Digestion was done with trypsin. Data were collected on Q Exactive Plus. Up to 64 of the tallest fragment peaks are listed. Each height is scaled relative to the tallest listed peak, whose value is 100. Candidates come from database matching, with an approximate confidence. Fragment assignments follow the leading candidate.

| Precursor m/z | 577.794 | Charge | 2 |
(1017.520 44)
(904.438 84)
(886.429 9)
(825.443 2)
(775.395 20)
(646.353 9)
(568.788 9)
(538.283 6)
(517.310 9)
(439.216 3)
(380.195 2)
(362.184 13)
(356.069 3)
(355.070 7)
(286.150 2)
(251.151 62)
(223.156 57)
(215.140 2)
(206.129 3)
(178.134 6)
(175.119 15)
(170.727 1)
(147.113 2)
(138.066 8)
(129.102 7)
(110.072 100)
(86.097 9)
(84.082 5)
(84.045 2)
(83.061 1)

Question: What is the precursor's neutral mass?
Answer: Take the m/z, subtract 1.00728, multiply what remains by 2, and you get 1153.573 Da.

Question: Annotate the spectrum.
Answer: 175.119 = y1 +R, 517.310 = y4 +TLQ, 646.353 = y5 +E, 775.395 = y6 +E, 904.438 = y7 +E, 1017.520 = y8 +L, 251.151 = b2 +HL, 380.195 = b3 +E, 286.150 = y2-NH3, 886.429 = y7-H2O, 362.184 = b3-H2O, 223.156 = a2, 568.788 = precursor-H2O 2+, 215.140 = internal-TL, 84.045 = imm E-H2O, 86.097 = imm L/I, 110.072 = imm H

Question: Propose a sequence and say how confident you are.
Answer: HLEEETLQR, probability 99%

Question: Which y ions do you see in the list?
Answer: y1, y4, y5, y6, y7 and y8.

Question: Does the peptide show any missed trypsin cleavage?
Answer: There are none.